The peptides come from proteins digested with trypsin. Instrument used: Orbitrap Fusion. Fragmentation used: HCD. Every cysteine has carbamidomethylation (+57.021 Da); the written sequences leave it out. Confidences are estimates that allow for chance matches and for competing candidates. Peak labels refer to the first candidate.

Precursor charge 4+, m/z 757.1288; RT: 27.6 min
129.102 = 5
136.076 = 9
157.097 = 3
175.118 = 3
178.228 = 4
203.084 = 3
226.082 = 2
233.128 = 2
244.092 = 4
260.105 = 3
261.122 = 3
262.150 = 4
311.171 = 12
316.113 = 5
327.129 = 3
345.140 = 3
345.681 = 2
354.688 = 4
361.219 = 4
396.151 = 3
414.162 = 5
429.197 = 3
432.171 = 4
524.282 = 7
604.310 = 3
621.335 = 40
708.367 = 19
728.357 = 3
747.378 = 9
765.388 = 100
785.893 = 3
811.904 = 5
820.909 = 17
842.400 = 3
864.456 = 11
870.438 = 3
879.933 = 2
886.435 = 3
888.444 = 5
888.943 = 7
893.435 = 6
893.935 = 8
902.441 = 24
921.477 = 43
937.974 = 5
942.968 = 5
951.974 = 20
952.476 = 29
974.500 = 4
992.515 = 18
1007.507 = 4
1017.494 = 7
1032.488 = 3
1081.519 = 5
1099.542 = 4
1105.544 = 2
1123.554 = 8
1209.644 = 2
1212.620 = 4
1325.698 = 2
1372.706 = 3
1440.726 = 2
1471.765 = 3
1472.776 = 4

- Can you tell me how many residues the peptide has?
  28 residues.

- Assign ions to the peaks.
  int(GV-CO) (129.102) | Y immonium (136.076) | int(GV) (157.097) | y1 (175.118) | int(MA) (203.084) | b2-H2O (226.082) | int(PY-CO) (233.128) | b2 (244.092) | int(MAG) (260.105) | int(PY) (261.122) | y2 (262.150) | y5^2 (311.171) | int(DEA) (316.113) | b3-H2O (327.129) | b3 (345.140) | y6-H2O^2 (345.681) | y6^2 (354.688) | y3 (361.219) | b4-H2O (414.162) | int(LDEA) (429.197) | b4 (432.171) | y4 (524.282) | y5-NH3 (604.310) | y5 (621.335) | y6 (708.367) | b7 (728.357) | y7-H2O (747.378) | y7 (765.388) | b15-H2O^2 (811.904) | b15^2 (820.909) | b8 (842.400) | y8 (864.456) | b16-H2O^2 (893.435) | b16-NH3^2 (893.935) | b16^2 (902.441) | y9 (921.477) | b17-H2O^2 (942.968) | b17^2 (951.974) | b9-H2O (952.476) | y10-H2O (974.500) | y10 (992.515) | b18^2 (1017.494) | b20^2 (1081.519) | b10 (1099.542) | y11-H2O (1105.544) | y11 (1123.554) | b11 (1212.620) | b12 (1325.698) | b13 (1440.726)

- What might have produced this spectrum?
  ENTSPKANKEILDEAYVMAGVGSPYVSR (0.99)

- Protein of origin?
  Receptor tyrosine-protein kinase erbB-2 (ERBB2, P04626), residues 757 to 784.

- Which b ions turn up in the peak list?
  b2, b3, b4, b7, b8, b10, b11, b12, b13, b15, b16, b17, b18 and b20.

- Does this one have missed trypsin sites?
  Yes, 2; the enzyme did not cut after K6 and K9.

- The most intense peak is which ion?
  m/z 765.388 represents y7, namely the last 7 residues (GSPYVSR), charge 1+.